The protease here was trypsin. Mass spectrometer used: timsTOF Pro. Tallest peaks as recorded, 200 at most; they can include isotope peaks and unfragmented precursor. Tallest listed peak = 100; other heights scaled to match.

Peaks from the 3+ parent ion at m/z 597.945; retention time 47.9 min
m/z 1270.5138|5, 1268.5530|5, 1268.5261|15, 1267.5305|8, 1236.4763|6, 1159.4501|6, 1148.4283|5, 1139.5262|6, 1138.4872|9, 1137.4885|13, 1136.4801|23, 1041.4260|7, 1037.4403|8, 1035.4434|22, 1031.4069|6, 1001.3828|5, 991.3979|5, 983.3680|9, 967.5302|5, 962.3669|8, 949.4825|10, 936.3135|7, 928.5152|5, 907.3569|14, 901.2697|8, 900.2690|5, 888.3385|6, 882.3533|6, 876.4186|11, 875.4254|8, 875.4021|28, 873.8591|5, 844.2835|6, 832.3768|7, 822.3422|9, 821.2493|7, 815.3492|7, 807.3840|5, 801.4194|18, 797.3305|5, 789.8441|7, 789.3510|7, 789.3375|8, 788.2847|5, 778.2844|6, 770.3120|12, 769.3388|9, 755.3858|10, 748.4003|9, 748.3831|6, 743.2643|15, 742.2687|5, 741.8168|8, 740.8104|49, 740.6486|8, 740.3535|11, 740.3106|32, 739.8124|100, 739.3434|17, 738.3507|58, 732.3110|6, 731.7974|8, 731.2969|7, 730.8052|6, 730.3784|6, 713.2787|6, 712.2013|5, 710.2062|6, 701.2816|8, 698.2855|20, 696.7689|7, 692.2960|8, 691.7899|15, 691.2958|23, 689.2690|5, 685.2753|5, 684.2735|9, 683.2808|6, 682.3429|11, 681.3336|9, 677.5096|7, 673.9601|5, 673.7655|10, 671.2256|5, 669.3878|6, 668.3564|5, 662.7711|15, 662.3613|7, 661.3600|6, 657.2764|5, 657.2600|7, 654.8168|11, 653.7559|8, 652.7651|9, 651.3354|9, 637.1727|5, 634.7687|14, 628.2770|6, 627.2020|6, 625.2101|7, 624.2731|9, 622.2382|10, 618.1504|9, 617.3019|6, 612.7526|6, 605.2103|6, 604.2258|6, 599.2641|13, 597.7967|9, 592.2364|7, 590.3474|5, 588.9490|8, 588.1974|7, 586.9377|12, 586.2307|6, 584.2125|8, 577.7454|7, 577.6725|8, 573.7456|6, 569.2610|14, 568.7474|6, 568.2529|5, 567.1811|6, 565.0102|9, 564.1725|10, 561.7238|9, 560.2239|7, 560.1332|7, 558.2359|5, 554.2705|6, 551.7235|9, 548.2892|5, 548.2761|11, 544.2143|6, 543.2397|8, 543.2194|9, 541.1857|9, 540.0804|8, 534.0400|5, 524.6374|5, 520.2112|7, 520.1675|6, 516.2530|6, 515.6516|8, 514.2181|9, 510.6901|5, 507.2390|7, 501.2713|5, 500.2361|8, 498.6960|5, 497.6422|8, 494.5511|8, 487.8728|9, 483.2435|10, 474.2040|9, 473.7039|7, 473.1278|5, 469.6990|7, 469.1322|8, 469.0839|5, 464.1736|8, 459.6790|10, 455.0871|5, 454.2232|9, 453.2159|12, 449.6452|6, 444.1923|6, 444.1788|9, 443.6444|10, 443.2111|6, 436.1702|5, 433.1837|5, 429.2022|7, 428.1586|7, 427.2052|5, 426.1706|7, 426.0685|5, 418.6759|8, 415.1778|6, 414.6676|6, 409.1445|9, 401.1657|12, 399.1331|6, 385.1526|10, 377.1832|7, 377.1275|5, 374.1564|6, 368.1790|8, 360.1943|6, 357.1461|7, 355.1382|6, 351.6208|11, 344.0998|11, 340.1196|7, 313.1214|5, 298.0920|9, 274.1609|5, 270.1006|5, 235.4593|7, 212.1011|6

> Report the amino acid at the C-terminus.
Arginine (R)

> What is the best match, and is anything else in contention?
ITVPNMTC[Carbamidomethyl]HGIDFMR, probability 0.99

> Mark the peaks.
- 429.2022: y7-H2O++
- 453.2159: y3
- 568.2529: y4
- 568.7474: y9++
- 681.3336: y5
- 691.2958: y11++
- 730.8052: y12-H2O++
- 731.2969: y12-NH3++
- 731.7974: y12-NH3++ iso1
- 738.3507: y6
- 739.8124: y12++
- 740.3106: y12++ iso1
- 740.8104: y12++ iso2
- 789.3510: y13++
- 875.4254: y7
- 1035.4434: y8
- 1037.4403: b9-NH3
- 1136.4801: y9
- 1137.4885: y9 iso1
- 1138.4872: y9 iso2
- 1267.5305: y10

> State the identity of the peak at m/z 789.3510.
It is y13++ at m/z 789.3510: the last 13 residues (VPNMTCHGIDFMR), charge 2+.

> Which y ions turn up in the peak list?
y3, y4, y5, y6, y7, y8, y9, y10, y11, y12 and y13.

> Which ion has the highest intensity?
m/z: 739.8124 | Ion: y12++ | Description: the last 12 residues (PNMTCHGIDFMR), charge 2+